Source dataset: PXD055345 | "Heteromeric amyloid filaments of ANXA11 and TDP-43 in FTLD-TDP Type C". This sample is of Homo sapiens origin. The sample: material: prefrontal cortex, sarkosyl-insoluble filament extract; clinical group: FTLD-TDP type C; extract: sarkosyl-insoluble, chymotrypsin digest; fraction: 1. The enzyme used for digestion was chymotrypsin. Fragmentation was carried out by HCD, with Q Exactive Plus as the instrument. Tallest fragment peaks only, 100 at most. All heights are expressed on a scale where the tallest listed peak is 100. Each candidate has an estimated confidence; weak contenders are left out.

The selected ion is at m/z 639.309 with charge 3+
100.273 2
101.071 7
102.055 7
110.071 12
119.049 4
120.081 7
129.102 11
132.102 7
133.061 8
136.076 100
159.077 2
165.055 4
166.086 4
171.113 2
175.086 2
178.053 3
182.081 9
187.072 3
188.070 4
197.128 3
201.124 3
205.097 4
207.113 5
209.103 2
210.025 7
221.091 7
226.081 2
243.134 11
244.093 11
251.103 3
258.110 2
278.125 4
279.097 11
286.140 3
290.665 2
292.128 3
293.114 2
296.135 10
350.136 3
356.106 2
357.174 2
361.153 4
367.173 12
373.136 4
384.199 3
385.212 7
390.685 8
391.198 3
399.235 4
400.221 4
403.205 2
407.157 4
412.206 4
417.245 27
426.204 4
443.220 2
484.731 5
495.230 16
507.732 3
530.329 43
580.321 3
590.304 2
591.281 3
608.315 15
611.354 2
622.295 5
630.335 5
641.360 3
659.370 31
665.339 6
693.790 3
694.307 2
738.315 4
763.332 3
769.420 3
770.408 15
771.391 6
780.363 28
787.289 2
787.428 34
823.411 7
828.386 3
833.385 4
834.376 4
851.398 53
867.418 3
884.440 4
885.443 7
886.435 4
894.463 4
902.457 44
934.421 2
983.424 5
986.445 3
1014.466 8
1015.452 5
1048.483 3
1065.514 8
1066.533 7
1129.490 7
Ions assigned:
* 101.071 = imm Q
* 102.055 = imm E
* 110.071 = imm H
* 132.102 = y1
* 136.076 = imm Y
* 159.077 = b2
* 171.113 = internal LG
* 175.086 = b4-H2O 2+
* 187.072 = internal DA
* 209.103 = internal HA
* 243.134 = y2-H2O
* 244.093 = internal DQ
* 251.103 = internal YD-CO
* 258.110 = internal QE
* 278.125 = b3-H2O
* 279.097 = internal YD
* 286.140 = internal LGD
* 296.135 = b3
* 350.136 = internal DAY
* 357.174 = internal LGDA
* 367.173 = b4
* 373.136 = internal DQE
* 385.212 = y6-H2O 2+
* 390.685 = b8 2+
* 399.235 = y3-H2O
* 400.221 = y3-NH3
* 407.157 = internal YDQ
* 417.245 = y3
* 426.204 = b9 2+
* 443.220 = y7-NH3 2+
* 495.230 = b5
* 507.732 = b10 2+
* 530.329 = y4
* 580.321 = a6
* 590.304 = b6-H2O
* 591.281 = b6-NH3
* 608.315 = b6
* 641.360 = y5-H2O
* 659.370 = y5
* 665.339 = b7
* 763.332 = b8-NH3
* 769.420 = y6-H2O
* 770.408 = y6-NH3
* 780.363 = b8
* 787.428 = y6
* 823.411 = a9
* 828.386 = b15 2+
* 833.385 = b9-H2O
* 834.376 = b9-NH3
* 851.398 = b9
* 884.440 = y7-H2O
* 902.457 = y7
* 1014.466 = b10
* 1048.483 = y8-NH3
* 1065.514 = y8
* 1129.490 = b11
Putative peptide: ASHAQLGDAYDQEIREL - 99%
Calculated monoisotopic mass: 1914.9072 Da; Explained intensity: 77%; Backbone bonds with an ion: 15 of 16; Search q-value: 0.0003; Protein match: Neurofilament medium polypeptide (NEFM, P07197); Location: 141-157; Measured neutral mass: 1914.905 Da; Order not fixed by the main ion series: A1-S2